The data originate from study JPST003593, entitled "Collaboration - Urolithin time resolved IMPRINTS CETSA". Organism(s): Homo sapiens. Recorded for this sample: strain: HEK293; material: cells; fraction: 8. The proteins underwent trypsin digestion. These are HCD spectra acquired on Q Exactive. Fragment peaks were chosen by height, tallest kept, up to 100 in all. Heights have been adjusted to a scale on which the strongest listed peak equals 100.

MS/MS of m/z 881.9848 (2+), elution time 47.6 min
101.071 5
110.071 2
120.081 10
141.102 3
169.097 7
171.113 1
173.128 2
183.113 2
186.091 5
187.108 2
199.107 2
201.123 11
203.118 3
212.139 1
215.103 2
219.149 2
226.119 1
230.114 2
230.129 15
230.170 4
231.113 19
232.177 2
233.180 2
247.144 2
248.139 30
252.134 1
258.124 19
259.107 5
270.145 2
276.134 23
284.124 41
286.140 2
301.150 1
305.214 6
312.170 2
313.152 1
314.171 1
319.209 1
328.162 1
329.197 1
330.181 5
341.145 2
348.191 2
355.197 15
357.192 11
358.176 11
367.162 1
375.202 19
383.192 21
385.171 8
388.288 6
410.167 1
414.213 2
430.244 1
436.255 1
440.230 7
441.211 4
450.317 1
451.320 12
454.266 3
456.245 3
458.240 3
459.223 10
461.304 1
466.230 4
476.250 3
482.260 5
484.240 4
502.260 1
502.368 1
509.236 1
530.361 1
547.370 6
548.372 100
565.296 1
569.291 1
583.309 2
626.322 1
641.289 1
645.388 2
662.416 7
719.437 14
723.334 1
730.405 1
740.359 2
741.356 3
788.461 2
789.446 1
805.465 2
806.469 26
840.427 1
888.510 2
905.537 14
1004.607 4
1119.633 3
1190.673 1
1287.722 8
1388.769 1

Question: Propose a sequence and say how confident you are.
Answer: QFVTPADVVSGNPK(+304.21) (99%)

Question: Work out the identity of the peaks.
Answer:
ion	m/z
a1	101.071
immonium F	120.081
internal PA-CO	141.102
internal PA	169.097
internal TP-CO	171.113
internal VT-CO	173.128
internal VT-H2O	183.113
internal VS	187.108
internal TP	199.107
internal VT	201.123
internal DV	215.103
internal FV-CO	219.149
internal FV	247.144
a2	248.139
internal TPA-H2O	252.134
b2-H2O	258.124
b2-NH3	259.107
internal TPA	270.145
b2	276.134
internal PAD	284.124
internal ADV	286.140
tag ion	305.214
internal DVV	314.171
internal FVT-H2O	330.181
internal FVT	348.191
b3-H2O	357.192
b3-NH3	358.176
b3	375.202
internal PADV	383.192
internal TPAD	385.171
y1	451.320
b4-H2O	458.240
b4-NH3	459.223
b4	476.250
internal PADVV	482.260
y2-H2O	530.361
y2	548.372
internal PADVVS	569.291
y3-NH3	645.388
y3	662.416
y4	719.437
b7-H2O	741.356
y5-H2O	788.461
y5-NH3	789.446
y5	806.469
b8-H2O	840.427
y6-NH3	888.510
y6	905.537
y7	1004.607
y8	1119.633
y9	1190.673
y10	1287.722
y11	1388.769

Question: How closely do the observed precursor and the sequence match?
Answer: Computed m/z 881.9866, giving -2.0 ppm error.

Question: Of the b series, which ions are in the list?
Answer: b2, b3 and b4.